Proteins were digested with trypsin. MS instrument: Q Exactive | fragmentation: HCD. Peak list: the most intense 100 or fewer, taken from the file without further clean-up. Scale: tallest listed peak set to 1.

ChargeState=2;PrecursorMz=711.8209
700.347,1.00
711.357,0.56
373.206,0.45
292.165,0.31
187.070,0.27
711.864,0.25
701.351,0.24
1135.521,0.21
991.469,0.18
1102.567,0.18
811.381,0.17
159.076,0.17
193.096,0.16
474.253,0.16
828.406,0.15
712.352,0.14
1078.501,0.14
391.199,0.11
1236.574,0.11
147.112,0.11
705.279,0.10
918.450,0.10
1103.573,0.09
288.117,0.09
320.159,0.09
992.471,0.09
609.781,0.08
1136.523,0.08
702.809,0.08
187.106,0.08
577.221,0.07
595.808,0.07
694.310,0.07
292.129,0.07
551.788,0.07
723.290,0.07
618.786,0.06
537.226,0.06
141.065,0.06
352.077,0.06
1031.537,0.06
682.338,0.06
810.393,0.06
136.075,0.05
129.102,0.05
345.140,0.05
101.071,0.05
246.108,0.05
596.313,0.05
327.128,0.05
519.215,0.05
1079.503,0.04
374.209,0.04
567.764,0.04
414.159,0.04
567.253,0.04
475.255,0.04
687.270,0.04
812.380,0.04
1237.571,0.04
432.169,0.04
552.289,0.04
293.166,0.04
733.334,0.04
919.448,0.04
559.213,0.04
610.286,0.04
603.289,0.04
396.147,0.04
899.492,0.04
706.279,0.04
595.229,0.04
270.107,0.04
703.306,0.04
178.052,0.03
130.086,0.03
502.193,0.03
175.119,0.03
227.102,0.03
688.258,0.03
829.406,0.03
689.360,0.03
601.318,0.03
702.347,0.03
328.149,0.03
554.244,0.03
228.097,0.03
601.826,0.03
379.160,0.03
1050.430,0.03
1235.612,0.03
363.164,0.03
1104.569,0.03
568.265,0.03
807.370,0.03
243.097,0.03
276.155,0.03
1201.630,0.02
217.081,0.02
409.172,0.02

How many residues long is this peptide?
Peptide length = 13 residues.

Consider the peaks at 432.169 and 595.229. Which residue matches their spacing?
The gap is 163.060, which matches tyrosine (Y), residue mass 163.063.

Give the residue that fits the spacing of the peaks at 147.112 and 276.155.
The peaks are 129.043 apart, matching glutamate (E) with residue mass 129.043.

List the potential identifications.
GETGSYQPETPEK - very high

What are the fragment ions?
imm. Q	101.071
y1-H2O	129.102
y1-NH3	130.086
imm. Y	136.075
y1	147.112
a2	159.076
b2	187.070
internal PE	227.102
internal TGS-H2O	228.097
internal TGS	246.108
b3-H2O	270.107
y2	276.155
b3	288.117
internal YQ	292.129
b4-H2O	327.128
internal PET	328.149
b4	345.140
y3	373.206
y3 13C	374.209
internal SYQ	379.160
internal TGSY	409.172
b5-H2O	414.159
b5	432.169
y4	474.253
y4 13C	475.255
internal PETPE	554.244
b6-H2O	577.221
b6	595.229
y5	603.289
y11-H2O^2	609.781
y11-H2O^2 13C	610.286
y11^2	618.786
y6-H2O	682.338
y6	700.347
y6 13C	701.351
p-H2O^2	702.809
p-H2O^2 13C	703.306
b7-H2O	705.279
b7-H2O 13C	706.279
b7	723.290
y7-H2O	810.393
y7-NH3	811.381
y7-NH3 13C	812.380
y7	828.406
y7 13C	829.406
y8	991.469
y8 13C	992.471
b10	1050.430
y9	1078.501
y9 13C	1079.503
y10	1135.521
y10 13C	1136.523
y11	1236.574
y11 13C	1237.571

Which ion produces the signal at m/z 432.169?
Peak m/z 432.169 -> b5: the first 5 residues (GETGS), charge 1+.

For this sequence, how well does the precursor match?
That is an error of -2.7 ppm, since the calculated m/z is 711.8228.

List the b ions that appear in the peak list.
b2, b3, b4, b5, b6, b7 and b10.